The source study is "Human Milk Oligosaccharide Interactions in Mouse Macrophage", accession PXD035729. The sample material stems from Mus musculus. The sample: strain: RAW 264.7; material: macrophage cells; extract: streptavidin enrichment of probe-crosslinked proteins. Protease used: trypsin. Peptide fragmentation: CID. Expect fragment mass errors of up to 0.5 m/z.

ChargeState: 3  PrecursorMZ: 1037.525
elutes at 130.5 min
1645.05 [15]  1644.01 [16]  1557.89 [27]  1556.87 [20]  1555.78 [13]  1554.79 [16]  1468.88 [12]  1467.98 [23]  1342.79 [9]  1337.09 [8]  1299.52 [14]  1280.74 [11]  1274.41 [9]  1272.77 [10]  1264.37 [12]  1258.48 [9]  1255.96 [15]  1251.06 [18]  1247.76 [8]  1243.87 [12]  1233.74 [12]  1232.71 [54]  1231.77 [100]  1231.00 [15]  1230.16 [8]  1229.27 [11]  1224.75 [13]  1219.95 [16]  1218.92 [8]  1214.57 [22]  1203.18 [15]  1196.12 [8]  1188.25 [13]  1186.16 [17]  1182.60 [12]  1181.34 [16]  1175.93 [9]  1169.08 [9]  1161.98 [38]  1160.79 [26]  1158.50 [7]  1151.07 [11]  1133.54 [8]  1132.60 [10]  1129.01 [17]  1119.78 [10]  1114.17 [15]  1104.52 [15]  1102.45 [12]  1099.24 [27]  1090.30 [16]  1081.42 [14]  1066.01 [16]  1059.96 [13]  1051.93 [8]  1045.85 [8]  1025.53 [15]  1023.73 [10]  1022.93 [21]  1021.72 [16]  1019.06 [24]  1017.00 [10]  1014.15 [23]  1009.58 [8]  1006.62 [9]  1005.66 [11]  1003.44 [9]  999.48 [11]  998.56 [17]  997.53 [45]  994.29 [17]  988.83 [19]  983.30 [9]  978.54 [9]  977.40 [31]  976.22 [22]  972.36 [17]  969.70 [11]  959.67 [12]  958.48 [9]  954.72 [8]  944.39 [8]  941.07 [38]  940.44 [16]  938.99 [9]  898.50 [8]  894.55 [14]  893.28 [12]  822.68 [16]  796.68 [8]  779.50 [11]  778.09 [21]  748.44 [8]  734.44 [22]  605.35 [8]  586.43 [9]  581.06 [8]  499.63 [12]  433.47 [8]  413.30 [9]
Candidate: [TMT6plex]-LGPC[Carbamidomethyl]LQVYAPEVSPESIM[Oxidation]EC[Carbamidomethyl]ATGK[TMT6plex]
Match confidence: good, 90%
Chemical formula: C129[13C]8H222N30[15N]2O43S3; Share of listed intensity explained: 31%; Bond coverage: 9 of 23; Taxon: Mus musculus; Observed mass: 3109.553 Da; Order not fixed by the main ion series: L1-Q6, P10-V12, P14-M18, E19-C20, A21-T22, G23-K24
Annotation: {"b9": 1231.77, "b9 M+1": 1232.71, "b7": 997.53, "b8": 1160.79, "y11": 1467.98, "y16^2": 976.22, "y12^2": 778.09, "b12": 1556.87, "b7 M+1": 998.56, "y15^2": 940.44, "b13^2": 822.68, "y12": 1554.79, "b13": 1644.01, "b13 M+1": 1645.05, "y6": 894.55, "y12 M+1": 1555.78, "y11 M+1": 1468.88, "y5-NH3": 748.44, "b6": 898.50, "y2": 433.47, "y4": 605.35, "b8^2": 581.06}